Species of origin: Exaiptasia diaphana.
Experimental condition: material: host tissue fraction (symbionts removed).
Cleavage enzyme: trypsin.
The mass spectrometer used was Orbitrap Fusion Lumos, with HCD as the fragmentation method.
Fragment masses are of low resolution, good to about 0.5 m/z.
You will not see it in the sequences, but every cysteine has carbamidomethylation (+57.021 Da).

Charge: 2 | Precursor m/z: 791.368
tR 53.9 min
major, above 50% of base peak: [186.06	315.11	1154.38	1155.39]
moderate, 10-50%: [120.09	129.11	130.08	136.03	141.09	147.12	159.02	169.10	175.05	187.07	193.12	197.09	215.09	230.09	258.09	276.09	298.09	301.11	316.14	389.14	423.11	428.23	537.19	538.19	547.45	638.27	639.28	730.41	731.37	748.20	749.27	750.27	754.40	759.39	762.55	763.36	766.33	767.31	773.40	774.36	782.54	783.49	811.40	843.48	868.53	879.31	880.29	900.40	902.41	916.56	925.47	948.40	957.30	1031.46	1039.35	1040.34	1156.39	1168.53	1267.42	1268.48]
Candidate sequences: {"GQEIDCLQTNFEK": "99%"}
Formula: C66H104N18O25S | Calculated mass: 1580.7141 Da | Cleavages seen: 11 of 12 | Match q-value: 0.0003 | Protein match: Golgi apparatus protein 1 (A0A913YS66) | Location: 602-614 | Protein's organism: Exaiptasia diaphana | Neutral mass: 1580.721 Da | Order taken from the database: G1-Q2
Annotation:
- 120.09: imm F
- 129.11: y1-H2O
- 147.12: y1
- 169.10: b2-NH3
- 186.06: b2
- 258.09: y2-H2O
- 276.09: y2
- 298.09: b3-NH3
- 315.11: b3
- 423.11: y3
- 428.23: b4
- 537.19: y4
- 638.27: y5
- 639.28: y5 iso1
- 749.27: y6-NH3
- 766.33: y6
- 767.31: y6 iso1
- 782.54: parent-H2O^2
- 879.31: y7
- 880.29: y7 iso1
- 1039.35: y8
- 1040.34: y8 iso1
- 1154.38: y9
- 1155.39: y9 iso1
- 1267.42: y10
- 1268.48: y10 iso1